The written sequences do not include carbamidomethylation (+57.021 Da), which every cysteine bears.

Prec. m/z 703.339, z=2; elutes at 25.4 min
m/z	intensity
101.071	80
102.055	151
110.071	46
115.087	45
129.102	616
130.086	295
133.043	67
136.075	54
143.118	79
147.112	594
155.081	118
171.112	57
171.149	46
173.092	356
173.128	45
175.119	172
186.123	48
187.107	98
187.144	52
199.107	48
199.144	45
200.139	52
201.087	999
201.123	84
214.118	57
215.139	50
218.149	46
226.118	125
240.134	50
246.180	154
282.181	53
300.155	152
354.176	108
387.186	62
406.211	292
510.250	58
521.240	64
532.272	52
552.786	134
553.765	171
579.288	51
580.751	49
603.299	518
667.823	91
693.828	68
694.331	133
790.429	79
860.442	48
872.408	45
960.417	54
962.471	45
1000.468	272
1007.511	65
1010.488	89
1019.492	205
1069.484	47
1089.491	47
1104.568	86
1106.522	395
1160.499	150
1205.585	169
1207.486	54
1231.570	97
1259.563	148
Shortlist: {"AEVSGGDRLDCVK": "99%"}
Modified residues: only the fixed ones; Formula: C56H96N18O22S; Share of listed intensity explained: 73%; From protein: GDNF family receptor alpha-1 (GFRA1, P56159); Location: 19-31; Organism: Homo sapiens; Precursor neutral mass: 1404.663 Da; Order taken from the database: G6-D7, R8-L9
Interpreted peaks:
b2	201.087
y1-H2O	129.102
y1	147.112
y11++	603.299
y10	1106.522
a2	173.092
y1-NH3	130.086
y3	406.211
b10	1000.468
y9	1019.492
y10++	553.765
y11	1205.585
y2	246.180
b3	300.155
imm(E)	102.055
b11	1160.499
b12	1259.563
prec-H2O++	694.331
int. VS	187.107
a12	1231.570
y12++	667.823
y6	790.429
imm(C(cam))	133.043
y4	521.240
b4	387.186
y9++	510.250
b11++	580.751
y10-NH3	1089.491
y8	962.471

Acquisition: The specimen is from Homo sapiens. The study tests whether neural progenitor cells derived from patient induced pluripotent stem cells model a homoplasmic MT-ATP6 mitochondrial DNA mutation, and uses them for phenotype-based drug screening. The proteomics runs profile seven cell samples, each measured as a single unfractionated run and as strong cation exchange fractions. Recorded for this sample: method: strong cation exchange fractionation; extract: strong cation exchange peptide fraction; fraction: SCX fraction 4. The fragmentation method was HCD.